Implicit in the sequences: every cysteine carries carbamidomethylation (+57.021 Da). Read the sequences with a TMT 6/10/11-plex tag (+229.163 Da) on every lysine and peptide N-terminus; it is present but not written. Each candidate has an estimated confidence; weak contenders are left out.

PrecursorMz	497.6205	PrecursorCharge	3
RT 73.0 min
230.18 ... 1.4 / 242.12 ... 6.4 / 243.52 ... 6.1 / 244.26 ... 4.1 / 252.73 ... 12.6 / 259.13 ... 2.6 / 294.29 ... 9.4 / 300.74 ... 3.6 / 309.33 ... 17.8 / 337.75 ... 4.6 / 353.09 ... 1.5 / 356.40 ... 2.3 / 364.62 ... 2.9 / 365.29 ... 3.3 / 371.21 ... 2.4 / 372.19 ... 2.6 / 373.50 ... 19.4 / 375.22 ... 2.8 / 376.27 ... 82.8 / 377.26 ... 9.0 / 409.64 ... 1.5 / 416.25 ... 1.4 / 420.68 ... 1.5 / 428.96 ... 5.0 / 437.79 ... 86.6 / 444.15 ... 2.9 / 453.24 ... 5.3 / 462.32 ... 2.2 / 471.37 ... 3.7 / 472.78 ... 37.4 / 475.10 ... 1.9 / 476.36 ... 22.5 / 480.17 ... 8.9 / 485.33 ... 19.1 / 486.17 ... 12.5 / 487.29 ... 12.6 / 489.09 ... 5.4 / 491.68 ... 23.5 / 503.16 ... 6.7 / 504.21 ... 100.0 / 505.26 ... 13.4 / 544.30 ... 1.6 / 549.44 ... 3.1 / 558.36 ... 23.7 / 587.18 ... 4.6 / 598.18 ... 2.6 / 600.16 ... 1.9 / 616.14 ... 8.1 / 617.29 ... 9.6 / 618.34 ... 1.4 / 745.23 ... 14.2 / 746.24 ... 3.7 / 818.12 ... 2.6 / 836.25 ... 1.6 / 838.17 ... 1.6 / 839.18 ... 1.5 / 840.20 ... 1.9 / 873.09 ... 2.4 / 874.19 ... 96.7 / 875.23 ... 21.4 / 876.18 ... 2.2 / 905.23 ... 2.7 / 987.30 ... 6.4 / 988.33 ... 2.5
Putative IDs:
- DASLEELQK, 0.99
Modified residues: only the fixed ones; Error: +0.2 ppm; Explained intensity: 69%; Backbone bonds with an ion: 6 of 8; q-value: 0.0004; Neutral mass: 1489.840 Da; Residues whose order the peaks leave open: D1-S3
Peak labels: 376.27 y1, 504.21 y2, 252.73 y2^2, 617.29 y3, 309.33 y3^2, 503.16 b3, 616.14 b4, 745.23 b5, 874.19 b6, 437.79 b6^2, 987.30 b7, 558.36 b8^2, 487.29 y2-17, 598.18 b4-18, 373.50 y4^2 or b5^2, 491.68 precursor-18^3, 377.26 y1 iso1, 505.26 y2 iso1, 618.34 y3 iso1

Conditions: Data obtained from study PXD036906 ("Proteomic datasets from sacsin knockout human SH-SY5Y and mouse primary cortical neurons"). In terms of species, the sample is from Mus musculus. The digest was prepared with trypsin. Dissociation method: CID. The fragment scans are low resolution (about ±0.5 m/z).